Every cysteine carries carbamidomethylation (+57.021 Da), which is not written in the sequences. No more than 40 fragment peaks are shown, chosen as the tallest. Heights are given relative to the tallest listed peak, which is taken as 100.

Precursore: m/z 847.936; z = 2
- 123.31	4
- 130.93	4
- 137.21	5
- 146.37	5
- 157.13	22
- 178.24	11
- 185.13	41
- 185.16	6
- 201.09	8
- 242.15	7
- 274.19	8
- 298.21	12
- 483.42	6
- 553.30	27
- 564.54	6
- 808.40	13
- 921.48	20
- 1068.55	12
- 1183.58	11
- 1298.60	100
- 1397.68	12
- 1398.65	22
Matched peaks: 274.19 [y2]; 808.40 [y6]; 921.48 [y7]; 1068.55 [y8]; 1183.58 [y9]; 1298.60 [y10]; 1397.68 [y11]; 185.13 [b2]; 298.21 [b3]; 157.13 [a2]; 242.15 [internal LQ]
Best hit: ALLVDDFLQNYEVR
Reliability: probable
Modified residues: none; Formula: C77H119N19O24; Theoretical neutral mass: 1693.8675 Da; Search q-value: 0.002; Measured neutral mass: 1693.857 Da; Order taken from the database: A1-L2, Q9-E12, V13-R14

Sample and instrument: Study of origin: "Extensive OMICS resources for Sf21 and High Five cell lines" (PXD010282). The study's record names Spodoptera frugiperda and Trichoplusia ni. Sample details: strain: High Five; material: cells; extract: tryptic peptides, high pH reversed-phase prefractionated; method: MaxQuant Andromeda peak list, HCD FTMS. Digestion enzyme: trypsin. Fragment m/z values are singly charged equivalents where a charge could be assigned, and as recorded otherwise.